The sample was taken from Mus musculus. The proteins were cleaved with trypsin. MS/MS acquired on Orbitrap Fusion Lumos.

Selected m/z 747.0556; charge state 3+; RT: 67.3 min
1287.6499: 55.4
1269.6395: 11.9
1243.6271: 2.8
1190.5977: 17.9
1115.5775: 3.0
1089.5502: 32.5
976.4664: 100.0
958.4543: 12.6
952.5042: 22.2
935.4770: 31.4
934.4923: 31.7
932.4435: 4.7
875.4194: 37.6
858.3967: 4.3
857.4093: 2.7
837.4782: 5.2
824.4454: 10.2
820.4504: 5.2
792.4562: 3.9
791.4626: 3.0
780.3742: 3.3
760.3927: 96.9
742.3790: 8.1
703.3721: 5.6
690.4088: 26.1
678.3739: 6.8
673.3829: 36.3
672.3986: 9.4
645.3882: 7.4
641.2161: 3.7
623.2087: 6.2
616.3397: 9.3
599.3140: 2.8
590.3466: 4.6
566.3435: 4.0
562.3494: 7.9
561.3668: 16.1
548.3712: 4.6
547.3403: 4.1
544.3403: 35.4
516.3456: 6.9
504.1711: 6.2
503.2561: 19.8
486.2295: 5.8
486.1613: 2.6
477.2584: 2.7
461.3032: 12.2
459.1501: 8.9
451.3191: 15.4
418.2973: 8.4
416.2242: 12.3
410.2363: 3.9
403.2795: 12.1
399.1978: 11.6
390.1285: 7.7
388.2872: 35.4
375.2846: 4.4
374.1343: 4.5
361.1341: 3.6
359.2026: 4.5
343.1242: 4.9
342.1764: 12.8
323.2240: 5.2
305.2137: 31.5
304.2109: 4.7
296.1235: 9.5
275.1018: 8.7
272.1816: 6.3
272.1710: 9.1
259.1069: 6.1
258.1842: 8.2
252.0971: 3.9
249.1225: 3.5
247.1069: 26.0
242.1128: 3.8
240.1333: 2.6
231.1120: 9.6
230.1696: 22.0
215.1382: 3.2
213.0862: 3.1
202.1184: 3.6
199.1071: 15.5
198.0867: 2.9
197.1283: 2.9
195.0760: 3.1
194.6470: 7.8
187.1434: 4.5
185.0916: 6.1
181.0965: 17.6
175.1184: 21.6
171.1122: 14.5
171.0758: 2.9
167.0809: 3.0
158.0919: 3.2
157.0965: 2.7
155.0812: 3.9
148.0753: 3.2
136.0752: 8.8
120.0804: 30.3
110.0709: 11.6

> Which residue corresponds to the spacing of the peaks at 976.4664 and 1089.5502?
The distance between the peaks is 113.0838, which fits the residue mass of leucine or isoleucine (L/I), 113.0841.

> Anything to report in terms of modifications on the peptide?
Yes, record a TMTpro tag on K2.

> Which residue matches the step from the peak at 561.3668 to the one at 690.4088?
The gap equals 129.0420 and corresponds to glutamate (E), which has a residue mass of 129.0426.

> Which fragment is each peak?
120.0804 -> immonium F, 155.0812 -> GP internal, 157.0965 -> PS-CO internal, 158.0919 -> y1-NH3+, 167.0809 -> PS-H2O internal, 171.1122 -> PT-CO internal, 175.1184 -> y1+, 181.0965 -> PT-H2O internal, 185.0916 -> PS internal, 187.1434 -> TI-CO internal, 197.1283 -> TI-H2O internal, 199.1071 -> PT internal, 213.0862 -> DP internal, 215.1382 -> TI internal, 242.1128 -> SGP internal, 272.1816 -> b2-H2O++, 305.2137 -> whole tag, 342.1764 -> y3-NH3+, 359.2026 -> y3+, 361.1341 -> TDGS internal, 399.1978 -> y4-NH3+, 410.2363 -> b4-H2O++, 416.2242 -> y4+, 486.2295 -> y5-NH3+, 503.2561 -> y5+, 544.3403 -> b2-NH3+, 561.3668 -> b2+, 562.3494 -> K[TMTpro]E internal, 599.3140 -> y6-NH3+, 616.3397 -> y6+, 672.3986 -> b3-H2O+, 673.3829 -> b3-NH3+, 690.4088 -> b3+, 703.3721 -> y7+, 742.3790 -> y8-H2O+, 760.3927 -> y8+, 820.4504 -> b4-NH3+, 824.4454 -> K[TMTpro]EFD internal, 837.4782 -> b4+, 857.4093 -> y9-H2O+, 858.3967 -> y9-NH3+, 875.4194 -> y9+, 934.4923 -> b5-H2O+, 935.4770 -> b5-NH3+, 952.5042 -> b5+, 958.4543 -> y10-H2O+, 976.4664 -> y10+, 1089.5502 -> y11+, 1190.5977 -> y12+, 1269.6395 -> y13-H2O+, 1287.6499 -> y13+

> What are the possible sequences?
QK[TMTpro]EFDPTITDGSLSGPSR
Estimated confidence: confident